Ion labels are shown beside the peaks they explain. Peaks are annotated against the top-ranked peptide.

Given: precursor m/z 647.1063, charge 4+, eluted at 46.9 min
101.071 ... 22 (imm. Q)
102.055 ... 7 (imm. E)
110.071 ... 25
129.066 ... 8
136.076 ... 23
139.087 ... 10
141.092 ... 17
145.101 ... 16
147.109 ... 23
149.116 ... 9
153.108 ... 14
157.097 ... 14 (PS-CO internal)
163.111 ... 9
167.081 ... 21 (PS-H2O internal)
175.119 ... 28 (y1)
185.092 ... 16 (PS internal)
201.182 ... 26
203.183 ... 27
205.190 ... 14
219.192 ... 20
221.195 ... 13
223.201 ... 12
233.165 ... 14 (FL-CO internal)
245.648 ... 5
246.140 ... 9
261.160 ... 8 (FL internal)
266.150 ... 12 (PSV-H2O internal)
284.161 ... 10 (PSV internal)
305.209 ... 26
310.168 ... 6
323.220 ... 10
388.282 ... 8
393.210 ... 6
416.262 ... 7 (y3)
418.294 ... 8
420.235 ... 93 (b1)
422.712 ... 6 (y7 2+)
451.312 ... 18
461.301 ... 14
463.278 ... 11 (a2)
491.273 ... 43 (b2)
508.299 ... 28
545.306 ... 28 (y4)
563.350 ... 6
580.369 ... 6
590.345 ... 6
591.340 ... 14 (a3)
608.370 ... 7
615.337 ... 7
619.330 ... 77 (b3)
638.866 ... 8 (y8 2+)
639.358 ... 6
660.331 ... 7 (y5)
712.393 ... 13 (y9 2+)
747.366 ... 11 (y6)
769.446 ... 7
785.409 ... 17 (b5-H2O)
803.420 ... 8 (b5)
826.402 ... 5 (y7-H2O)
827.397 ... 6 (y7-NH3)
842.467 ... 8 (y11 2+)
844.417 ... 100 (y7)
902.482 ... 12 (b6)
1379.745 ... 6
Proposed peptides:
1) (+304.21)-DAQPSVFLFK(+304.21)PSDEQLR - 99%
Theoretical neutral mass: 2584.4111 Da | Precursor error: -5.8 ppm | Intensity explained: 58% | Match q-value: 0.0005 | Protein: Ig-like domain-containing protein (A0A8C2NQS3) | Termini: one end was not made by the enzyme

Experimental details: Taxon: Capra hircus. Recorded for this sample: strain: Anhui white goat; material: ovary; itraq mix: prepubertal and pubertal ovaries. The protease used was trypsin. MS used: Q Exactive HF.